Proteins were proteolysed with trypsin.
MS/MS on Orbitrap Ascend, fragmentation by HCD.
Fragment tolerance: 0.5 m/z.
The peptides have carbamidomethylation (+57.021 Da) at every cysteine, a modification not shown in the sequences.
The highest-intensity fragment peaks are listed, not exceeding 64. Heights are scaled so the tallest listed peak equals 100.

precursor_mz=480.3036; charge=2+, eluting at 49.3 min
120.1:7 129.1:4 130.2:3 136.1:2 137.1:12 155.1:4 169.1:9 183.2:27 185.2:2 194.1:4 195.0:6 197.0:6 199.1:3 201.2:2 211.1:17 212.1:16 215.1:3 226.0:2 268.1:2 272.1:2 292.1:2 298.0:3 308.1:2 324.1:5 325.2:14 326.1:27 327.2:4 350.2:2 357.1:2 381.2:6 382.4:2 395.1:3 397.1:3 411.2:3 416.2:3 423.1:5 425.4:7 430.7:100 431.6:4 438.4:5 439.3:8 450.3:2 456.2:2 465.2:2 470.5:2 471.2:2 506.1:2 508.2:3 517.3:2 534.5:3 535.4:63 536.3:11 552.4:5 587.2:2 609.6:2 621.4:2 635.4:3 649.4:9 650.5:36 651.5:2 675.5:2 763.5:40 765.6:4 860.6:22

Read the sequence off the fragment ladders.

The precursor has m/z 480.3036 and charge 2+, which gives a neutral mass of 958.593 Da.

y ladder (C-terminus first), start = water + proton (19.018):
y(n) 155.1: +136.1 = unidentified residues
y(n) 325.2: +170.1 = tentatively A + V, or G + L/I, order unknown
y(n) 438.4: +113.2 = L/I
y(n) 535.4: +97.0 = P
y(n) 650.5: +115.1 = D
y(n) 763.5: +113.0 = L/I
y(n) 860.6: +97.1 = P
Between the last y ion and the whole peptide (MH+): 99.0 = V

The b series is read from the N-terminus and starts from a proton (1.007):
b(n) 425.4: +424.4 = unidentified residues
b(n) 635.4: +210.0 = tentatively L/I + P, order unknown
MH+ minus water minus the last b ion: 306.2 = unidentified residues

That gives VPLDPL{170.1}{136.1}; these steps do not settle the rest. Mass does not tell L from I, so L stands for either.

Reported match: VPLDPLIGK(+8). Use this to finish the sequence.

170.1: IG, 170.106 by calculation
136.1: K(+8), 136.109 by calculation
Calculated mass 958.594 Da; observed 958.593 Da.

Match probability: 99%
Fragment assignments:
- 155.1: y1
- 325.2: y3
- 438.4: y4
- 535.4: y5
- 650.5: y6
- 326.1: y6++
- 763.5: y7
- 860.6: y8
- 430.7: y8++
- 425.4: b4
- 635.4: b6
- 137.1: y1-H2O
- 194.1: y2-H2O
- 292.1: b3-H2O
- 169.1: a2
- 536.3: y5 iso1
- 651.5: y6 iso1